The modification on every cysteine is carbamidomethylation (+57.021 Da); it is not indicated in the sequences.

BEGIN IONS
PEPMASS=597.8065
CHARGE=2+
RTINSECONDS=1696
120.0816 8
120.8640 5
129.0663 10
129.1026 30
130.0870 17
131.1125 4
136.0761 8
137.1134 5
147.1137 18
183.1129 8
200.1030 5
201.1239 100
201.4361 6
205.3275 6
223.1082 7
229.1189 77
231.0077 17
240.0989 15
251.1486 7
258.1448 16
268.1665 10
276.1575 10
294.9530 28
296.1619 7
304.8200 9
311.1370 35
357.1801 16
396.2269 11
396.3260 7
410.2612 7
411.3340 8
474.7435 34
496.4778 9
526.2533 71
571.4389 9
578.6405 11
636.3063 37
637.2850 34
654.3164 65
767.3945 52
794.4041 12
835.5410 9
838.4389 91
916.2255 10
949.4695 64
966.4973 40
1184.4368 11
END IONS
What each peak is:
147.11 → y1
276.16 → y2
526.25 → y4
654.32 → y5
767.39 → y6
838.44 → y7
966.50 → y8
229.12 → b2
357.18 → b3
129.10 → y1-H2O
130.09 → y1-NH3
258.14 → y2-H2O
636.31 → y5-H2O
637.29 → y5-NH3
949.47 → y8-NH3
474.74 → y8-H2O++
201.12 → a2
200.10 → internal QA
136.08 → imm. Y
Peptide call: VEQAIQSYEK
Confidence in the match: firm, 99%
Not ruled out: -
Mods: none | Theoretical neutral mass: 1193.5928 Da | Intensity explained: 73% | Bonds covered: 7 of 9 | Source protein: von Willebrand factor A domain-containing protein 3B (VWA3B, Q502W6) | Protein's organism: Homo sapiens | Measured neutral mass: 1193.598 Da | Stretches of unproven order: V1-E2, S7-Y8

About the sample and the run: The sample derives from Homo sapiens. Cleavage enzyme: trypsin. Which fragmentation method? HCD.